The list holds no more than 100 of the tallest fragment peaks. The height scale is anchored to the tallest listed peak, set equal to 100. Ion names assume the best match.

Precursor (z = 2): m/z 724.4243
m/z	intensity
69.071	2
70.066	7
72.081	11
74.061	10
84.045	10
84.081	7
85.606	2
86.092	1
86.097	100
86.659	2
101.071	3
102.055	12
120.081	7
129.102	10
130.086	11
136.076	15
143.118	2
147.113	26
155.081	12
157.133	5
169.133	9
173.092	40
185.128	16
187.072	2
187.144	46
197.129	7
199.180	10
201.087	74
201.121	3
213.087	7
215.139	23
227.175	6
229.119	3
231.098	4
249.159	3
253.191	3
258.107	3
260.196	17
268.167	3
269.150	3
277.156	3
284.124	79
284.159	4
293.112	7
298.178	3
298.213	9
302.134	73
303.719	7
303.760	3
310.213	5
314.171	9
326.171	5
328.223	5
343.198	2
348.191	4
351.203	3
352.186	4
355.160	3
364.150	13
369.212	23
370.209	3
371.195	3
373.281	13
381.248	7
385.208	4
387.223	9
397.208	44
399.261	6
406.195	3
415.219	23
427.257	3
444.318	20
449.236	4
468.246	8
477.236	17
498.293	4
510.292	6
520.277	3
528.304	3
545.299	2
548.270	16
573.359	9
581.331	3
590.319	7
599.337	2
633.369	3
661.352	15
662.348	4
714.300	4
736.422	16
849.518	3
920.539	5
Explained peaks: [(74.061, "immonium T"), (84.045, "immonium E-H2O"), (84.081, "immonium K-NH3"), (86.097, "immonium L/I"), (102.055, "immonium E"), (129.102, "y1-H2O"), (130.086, "y1-NH3"), (136.076, "immonium Y"), (147.113, "y1"), (157.133, "int. IA-CO"), (173.092, "a2"), (185.128, "int. IA"), (187.144, "int. TI-CO"), (197.129, "int. TI-H2O"), (199.180, "int. II-CO"), (201.087, "b2"), (213.087, "int. ET-H2O"), (215.139, "int. TI"), (227.175, "int. II"), (231.098, "int. ET"), (249.159, "int. LY-CO"), (260.196, "y2"), (277.156, "int. LY"), (284.124, "b3-H2O"), (293.112, "int. YE"), (298.213, "int. IIA"), (302.134, "b3"), (310.213, "int. TII-H2O"), (314.171, "int. EAL"), (328.223, "int. TII"), (348.191, "int. ALY"), (364.150, "int. YEA"), (373.281, "y3"), (387.223, "a4"), (397.208, "b4-H2O"), (399.261, "int. TIIA"), (406.195, "int. LYE"), (415.219, "b4"), (427.257, "int. EALI"), (444.318, "y4"), (477.236, "int. ALYE"), (510.292, "b5-H2O"), (528.304, "b5"), (573.359, "y5"), (581.331, "b6-H2O"), (599.337, "b6"), (736.422, "y6"), (920.539, "y8")]
Match: AETIIALYEALIK 99%
Precursor error: +0.5 ppm | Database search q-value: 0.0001 | Species: Fructobacillus tropaeoli | Observed mass: 1446.834 Da

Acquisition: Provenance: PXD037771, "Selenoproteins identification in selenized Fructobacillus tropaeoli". The sample is from Fructobacillus tropaeoli. The sample: strain: CRL 2034; material: cell-free extract; medium: MRSf; time: 24 h growth; extract: size-exclusion chromatography selenium peak fraction, trypsin digest. Cleaved with trypsin. The peptide ions were fragmented by HCD; the mass spectrometer was Q Exactive HF.